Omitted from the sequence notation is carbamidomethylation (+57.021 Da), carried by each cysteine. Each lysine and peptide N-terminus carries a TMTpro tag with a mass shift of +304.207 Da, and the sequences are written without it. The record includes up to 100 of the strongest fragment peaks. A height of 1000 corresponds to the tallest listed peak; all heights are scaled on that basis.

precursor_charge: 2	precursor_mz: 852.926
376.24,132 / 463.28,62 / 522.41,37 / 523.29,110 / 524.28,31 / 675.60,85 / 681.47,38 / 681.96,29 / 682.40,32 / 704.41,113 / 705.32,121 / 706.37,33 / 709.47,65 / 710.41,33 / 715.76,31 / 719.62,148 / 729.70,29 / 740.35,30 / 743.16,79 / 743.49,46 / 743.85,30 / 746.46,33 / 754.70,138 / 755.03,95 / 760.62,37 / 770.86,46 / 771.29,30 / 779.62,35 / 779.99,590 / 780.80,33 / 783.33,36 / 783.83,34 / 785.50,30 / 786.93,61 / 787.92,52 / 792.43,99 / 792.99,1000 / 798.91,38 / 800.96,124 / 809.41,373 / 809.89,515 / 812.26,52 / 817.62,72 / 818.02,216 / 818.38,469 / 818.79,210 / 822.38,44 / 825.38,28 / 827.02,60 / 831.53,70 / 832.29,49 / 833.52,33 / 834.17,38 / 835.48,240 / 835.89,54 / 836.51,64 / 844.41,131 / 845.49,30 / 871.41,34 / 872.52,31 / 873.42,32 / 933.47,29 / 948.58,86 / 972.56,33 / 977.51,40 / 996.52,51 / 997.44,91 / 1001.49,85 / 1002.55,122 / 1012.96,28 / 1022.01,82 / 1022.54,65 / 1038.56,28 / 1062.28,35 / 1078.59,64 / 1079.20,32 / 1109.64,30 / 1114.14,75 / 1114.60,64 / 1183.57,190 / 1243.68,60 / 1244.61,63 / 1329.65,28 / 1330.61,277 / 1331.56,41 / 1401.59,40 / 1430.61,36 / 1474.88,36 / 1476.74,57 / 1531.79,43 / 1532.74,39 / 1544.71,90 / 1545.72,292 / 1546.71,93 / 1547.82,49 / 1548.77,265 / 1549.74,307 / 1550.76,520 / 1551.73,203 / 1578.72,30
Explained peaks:
  704.41 y6
  996.52 y8
  1329.65 y10
  376.24 b1
  523.29 b2
  709.47 b3
  1001.49 b5
  1243.68 b8
  681.47 a3
  524.28 b2 isotope
  710.41 b3 isotope
Sequence: AFWYEGGQWTR
Confidence: 0.45
Measured neutral mass: 1703.837 Da

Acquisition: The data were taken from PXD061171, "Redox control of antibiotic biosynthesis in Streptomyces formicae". Source organism: Streptomyces formicae. Recorded for this sample: material: whole-cell biomass; medium: SFM agar; time: 5 days growth. The digest was prepared with trypsin. Note that the data were acquired on Orbitrap Eclipse with CID fragmentation. Fragment m/z values are accurate only to about 0.5.